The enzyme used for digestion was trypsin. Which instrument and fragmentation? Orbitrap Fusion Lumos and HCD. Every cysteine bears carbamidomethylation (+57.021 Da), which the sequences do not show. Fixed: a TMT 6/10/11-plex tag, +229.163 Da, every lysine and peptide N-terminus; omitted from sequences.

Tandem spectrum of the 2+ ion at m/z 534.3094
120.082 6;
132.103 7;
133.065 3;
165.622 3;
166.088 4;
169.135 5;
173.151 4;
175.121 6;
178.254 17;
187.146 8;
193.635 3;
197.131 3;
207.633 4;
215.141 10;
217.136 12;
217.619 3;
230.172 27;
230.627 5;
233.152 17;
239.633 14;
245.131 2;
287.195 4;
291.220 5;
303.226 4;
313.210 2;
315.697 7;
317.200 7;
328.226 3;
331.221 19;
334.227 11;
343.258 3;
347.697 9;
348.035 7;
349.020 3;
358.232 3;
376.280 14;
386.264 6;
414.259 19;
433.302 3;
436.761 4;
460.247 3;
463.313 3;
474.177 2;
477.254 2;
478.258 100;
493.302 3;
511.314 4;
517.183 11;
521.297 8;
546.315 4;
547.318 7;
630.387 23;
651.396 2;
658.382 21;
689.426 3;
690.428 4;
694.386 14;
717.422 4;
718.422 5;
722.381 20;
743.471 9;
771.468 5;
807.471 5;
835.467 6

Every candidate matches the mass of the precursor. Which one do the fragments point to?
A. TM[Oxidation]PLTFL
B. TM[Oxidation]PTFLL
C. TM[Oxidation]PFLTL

Option C, TM[Oxidation]PFLTL.

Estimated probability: 99%
Peak assignments: b2 (478.258), tag ion (230.172), b4-CH4SO (658.382), b4 (722.381), b1 (331.221), b2-CH4SO (414.259), y2 (233.152), a4 (694.386), y2-H2O (215.141), y1 (132.103), a3 (547.318), b5 (835.467), imm(F) (120.082), a5 (807.471), b5-CH4SO (771.468), a1 (303.226), b3-CH4SO (511.314), b2-H2O (460.247), y3-H2O (328.226), y4 (493.302)